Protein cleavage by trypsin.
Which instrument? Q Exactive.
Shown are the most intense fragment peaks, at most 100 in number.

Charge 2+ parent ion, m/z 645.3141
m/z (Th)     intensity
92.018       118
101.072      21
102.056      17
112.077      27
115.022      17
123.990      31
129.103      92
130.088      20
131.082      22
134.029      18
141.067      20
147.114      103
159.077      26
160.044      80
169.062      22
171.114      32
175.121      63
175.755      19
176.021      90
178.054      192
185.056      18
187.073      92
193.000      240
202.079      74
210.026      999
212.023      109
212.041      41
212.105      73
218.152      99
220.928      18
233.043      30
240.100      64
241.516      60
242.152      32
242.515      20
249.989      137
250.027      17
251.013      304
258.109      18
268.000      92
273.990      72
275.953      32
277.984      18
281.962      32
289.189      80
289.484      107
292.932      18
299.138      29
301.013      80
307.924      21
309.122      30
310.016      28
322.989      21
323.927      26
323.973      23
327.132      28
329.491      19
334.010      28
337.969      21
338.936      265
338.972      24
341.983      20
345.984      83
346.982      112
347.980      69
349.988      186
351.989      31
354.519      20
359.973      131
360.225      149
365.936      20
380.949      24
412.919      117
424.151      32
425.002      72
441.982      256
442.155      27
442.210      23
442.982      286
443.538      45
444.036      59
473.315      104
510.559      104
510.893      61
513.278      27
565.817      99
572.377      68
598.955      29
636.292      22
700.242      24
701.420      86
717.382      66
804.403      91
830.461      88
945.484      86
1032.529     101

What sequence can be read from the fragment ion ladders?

The 2+ precursor at m/z 645.3141 corresponds to a neutral mass of 1288.614 Da.

Reading the y ions from the C-terminus, with water plus a proton (19.018) as the start:
y1 147.114: +128.096 = K
y2 218.152: +71.038 = A
y3 289.189: +71.037 = A
y4 360.225: +71.036 = A
y5 473.315: +113.090 = L/I
y6 572.377: +99.062 = V
y7 701.420: +129.043 = E
y8 830.461: +129.041 = E
y9 945.484: +115.023 = D
y10 1032.529: +87.045 = S
Delta (MH+ - last y): 257.09 = a gap, perhaps C(+57.02) + P, or E + Q

b series, N-terminal residue first, counted from a proton (1.007):
b 187.073: +186.066 = a gap, perhaps W, or A + D, or E + G
b 258.109: +71.036 = A

These singly charged ions give only part of the sequence: <186.066>ASDEEVLAAAK. L stands for leucine or isoleucine, which have the same mass.

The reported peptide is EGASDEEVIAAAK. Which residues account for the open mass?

EG weighs 186.064, for the gap of 186.066.
Peptide mass: 1288.615 Da (calculated).

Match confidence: 0.99
Labelled peaks:
- 360.225: y4
- 473.315: y5
- 147.114: y1
- 1032.529: y10
- 218.152: y2
- 129.103: y1-H2O
- 187.073: b2
- 830.461: y8
- 945.484: y9
- 701.420: y7
- 289.189: y3
- 572.377: y6
- 240.100: b3-H2O
- 327.132: b4-H2O
- 442.155: b5-H2O
- 159.077: a2
- 700.242: b7-H2O
- 169.062: b2-H2O
- 130.088: y1-NH3
- 258.109: b3
- 102.056: a1